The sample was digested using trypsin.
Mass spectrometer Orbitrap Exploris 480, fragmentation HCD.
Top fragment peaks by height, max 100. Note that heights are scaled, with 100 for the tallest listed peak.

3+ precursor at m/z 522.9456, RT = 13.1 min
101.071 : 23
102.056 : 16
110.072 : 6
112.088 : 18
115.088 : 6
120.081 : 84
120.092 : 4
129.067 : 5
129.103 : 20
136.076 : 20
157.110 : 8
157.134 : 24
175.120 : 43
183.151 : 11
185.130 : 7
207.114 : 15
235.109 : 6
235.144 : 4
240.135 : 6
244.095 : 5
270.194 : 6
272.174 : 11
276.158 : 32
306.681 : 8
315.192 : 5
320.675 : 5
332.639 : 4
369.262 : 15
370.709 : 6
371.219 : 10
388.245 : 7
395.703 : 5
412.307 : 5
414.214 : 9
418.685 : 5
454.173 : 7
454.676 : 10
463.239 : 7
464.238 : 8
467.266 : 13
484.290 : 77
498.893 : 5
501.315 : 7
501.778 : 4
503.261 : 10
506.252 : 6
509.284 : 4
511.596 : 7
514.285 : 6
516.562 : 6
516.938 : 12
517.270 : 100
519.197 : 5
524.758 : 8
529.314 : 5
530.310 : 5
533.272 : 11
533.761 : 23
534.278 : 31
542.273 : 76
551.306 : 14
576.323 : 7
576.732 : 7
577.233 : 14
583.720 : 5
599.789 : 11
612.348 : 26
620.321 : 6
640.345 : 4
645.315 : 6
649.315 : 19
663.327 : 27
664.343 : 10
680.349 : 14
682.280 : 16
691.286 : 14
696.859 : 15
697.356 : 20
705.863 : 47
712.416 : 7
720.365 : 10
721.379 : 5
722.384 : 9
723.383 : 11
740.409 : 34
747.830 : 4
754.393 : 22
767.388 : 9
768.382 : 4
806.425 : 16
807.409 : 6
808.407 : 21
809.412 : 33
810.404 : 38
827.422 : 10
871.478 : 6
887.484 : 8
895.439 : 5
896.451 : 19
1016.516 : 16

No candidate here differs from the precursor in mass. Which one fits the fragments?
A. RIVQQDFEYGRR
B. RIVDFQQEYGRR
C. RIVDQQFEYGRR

C, i.e. RIVDQQFEYGRR.

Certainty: 99%
Annotation: 175.12 y(1); 388.25 y(3); 551.31 y(4); 276.16 y(4)^2+; 680.35 y(5); 827.42 y(6); 414.21 y(6)^2+; 542.27 y(8)^2+; 599.79 y(9)^2+; 649.32 y(10)^2+; 705.86 y(11)^2+; 270.19 b(2); 369.26 b(3); 484.29 b(4); 612.35 b(5); 306.68 b(5)^2+; 740.41 b(6); 370.71 b(6)^2+; 887.48 b(7); 1016.52 b(8); 696.86 b(11)^2+; 157.11 y(1)-H2O; 371.22 y(3)-NH3; 534.28 y(4)-NH3; 663.33 y(5)-NH3; 809.41 y(6)-H2O; 810.40 y(6)-NH3; 533.27 y(8)-H2O^2+; 533.76 y(8)-NH3^2+; 697.36 y(11)-NH3^2+; 467.27 b(4)-NH3; 723.38 b(6)-NH3; 712.42 a(6); 516.94 precursor-H2O^3+; 517.27 precursor-NH3^3+; 244.10 int DQ; 101.07 imm(Q); 102.06 imm(E); 112.09 imm(R-NH3); 120.08 imm(F); 136.08 imm(Y)